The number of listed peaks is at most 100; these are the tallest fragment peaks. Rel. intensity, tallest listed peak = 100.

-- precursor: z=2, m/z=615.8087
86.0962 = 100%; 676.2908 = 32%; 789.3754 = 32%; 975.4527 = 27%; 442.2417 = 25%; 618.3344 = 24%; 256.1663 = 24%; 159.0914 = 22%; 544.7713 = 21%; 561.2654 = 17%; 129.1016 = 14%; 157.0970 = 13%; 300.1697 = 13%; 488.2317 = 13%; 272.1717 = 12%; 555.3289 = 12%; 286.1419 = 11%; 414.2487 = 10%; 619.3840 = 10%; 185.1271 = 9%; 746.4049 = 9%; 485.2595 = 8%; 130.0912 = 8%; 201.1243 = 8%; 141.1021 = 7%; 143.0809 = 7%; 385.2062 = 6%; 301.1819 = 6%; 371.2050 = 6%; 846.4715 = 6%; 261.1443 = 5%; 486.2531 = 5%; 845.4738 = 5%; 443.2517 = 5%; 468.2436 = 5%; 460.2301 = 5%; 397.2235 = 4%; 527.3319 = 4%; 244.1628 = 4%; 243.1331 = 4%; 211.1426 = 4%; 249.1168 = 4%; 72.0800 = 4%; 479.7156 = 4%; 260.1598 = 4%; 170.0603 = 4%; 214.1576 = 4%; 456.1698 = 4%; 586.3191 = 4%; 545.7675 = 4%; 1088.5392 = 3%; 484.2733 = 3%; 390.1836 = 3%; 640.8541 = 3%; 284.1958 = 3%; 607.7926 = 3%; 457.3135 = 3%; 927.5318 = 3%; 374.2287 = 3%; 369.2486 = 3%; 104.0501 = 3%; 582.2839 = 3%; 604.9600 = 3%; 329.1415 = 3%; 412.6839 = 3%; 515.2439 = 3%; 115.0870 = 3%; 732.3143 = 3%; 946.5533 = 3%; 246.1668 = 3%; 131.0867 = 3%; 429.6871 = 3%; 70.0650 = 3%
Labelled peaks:
y5	561.2654
y6 +D	676.2908
y7 +L	789.3754
y8 +W	975.4527
y8++	488.2317
y9 +I	1088.5392
y9++	544.7713
b2 +AA	143.0809
b3 +I	256.1663
b4 +W	442.2417
b5 +L	555.3289
y1-H2O	129.1016
y8-NH3++	479.7156
a2	115.0870
a4	414.2487
a5	527.3319
AI internal	185.1271
IW internal	300.1697
imm L/I	86.0962
imm W	159.0914
Sequence: AAIWLDADNNK
P(correct): 0.99
Chemical formula: C54H83N15O18
Calculated mass: 1229.6041 Da
Precursor error: -1.0 ppm
Share of listed intensity explained: 59%
Protein: Tat pathway signal sequence domain protein (MEALZ_2282, G4SU57)
Location: 293-303
Organism: Methylotuvimicrobium alcaliphilum
Stretches of unproven order: A7-K11

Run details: The biological source of the sample is Methylotuvimicrobium alcaliphilum 20Z. Recorded for this sample: material: cells; medium: Pi medium with methane. Digested with trypsin. Spectra were acquired on 6550 iFunnel Q-TOF LC/MS.